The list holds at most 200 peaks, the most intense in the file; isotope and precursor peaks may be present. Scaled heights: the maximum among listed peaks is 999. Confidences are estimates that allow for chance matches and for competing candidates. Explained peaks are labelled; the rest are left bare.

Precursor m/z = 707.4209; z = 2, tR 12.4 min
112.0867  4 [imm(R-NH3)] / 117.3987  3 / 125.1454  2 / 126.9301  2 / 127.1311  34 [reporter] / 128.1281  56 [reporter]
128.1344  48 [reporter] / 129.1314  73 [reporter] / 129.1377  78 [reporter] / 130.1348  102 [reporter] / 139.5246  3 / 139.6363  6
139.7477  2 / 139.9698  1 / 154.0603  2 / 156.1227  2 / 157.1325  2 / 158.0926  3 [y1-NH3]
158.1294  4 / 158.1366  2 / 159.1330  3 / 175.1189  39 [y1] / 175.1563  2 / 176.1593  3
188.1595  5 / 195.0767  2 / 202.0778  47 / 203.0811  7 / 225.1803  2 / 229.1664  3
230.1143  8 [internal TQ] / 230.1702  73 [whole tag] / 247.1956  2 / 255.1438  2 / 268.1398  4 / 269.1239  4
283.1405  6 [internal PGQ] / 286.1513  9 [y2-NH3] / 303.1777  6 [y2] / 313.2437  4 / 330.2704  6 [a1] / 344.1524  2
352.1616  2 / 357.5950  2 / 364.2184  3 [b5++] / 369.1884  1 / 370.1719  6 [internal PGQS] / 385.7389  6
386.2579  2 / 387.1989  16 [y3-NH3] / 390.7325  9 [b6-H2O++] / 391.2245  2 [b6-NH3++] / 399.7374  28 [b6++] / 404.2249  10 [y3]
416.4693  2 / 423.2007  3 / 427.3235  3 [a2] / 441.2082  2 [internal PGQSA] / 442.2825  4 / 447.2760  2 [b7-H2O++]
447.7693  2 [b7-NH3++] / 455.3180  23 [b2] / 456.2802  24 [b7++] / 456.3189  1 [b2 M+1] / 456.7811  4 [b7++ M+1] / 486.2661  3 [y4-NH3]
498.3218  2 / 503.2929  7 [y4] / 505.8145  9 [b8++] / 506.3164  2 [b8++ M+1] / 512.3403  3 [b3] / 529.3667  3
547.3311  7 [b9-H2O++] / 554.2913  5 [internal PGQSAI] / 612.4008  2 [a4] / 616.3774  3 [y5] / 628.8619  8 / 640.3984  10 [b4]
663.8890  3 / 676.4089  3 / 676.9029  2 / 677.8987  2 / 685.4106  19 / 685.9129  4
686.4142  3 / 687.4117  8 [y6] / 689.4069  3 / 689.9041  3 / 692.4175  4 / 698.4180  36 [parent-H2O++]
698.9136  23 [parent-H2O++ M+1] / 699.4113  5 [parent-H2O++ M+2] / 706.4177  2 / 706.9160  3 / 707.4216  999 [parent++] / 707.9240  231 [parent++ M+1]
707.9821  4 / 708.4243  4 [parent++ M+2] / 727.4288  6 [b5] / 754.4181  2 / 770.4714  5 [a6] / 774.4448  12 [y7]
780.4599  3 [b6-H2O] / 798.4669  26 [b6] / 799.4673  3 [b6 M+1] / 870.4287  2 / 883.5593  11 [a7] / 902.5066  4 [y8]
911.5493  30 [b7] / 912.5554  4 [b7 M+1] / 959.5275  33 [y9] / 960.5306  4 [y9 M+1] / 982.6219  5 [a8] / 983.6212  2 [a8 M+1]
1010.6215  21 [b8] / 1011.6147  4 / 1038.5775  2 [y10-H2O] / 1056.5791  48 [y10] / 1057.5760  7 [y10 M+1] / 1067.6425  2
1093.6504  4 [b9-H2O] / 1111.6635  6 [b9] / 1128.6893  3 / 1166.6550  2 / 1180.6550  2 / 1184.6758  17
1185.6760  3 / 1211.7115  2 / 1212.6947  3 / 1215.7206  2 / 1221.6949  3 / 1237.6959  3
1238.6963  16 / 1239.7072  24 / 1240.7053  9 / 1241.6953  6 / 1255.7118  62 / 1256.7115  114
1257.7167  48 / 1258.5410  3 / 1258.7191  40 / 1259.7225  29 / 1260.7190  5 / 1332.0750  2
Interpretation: K[TMT6plex]PGQSAIVTQR, moderate or [TMT6plex]-KPGQSAIVTQR, very weak

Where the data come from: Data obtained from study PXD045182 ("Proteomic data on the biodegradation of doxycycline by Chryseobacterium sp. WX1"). Organism: Chryseobacterium sp. P567. Recorded for this sample: strain: WX1; material: cells; time: 24 h; medium: doxycycline degradation medium. Cleavage enzyme: trypsin. The measurements used Orbitrap Exploris 480 as the mass spectrometer and HCD for fragmentation.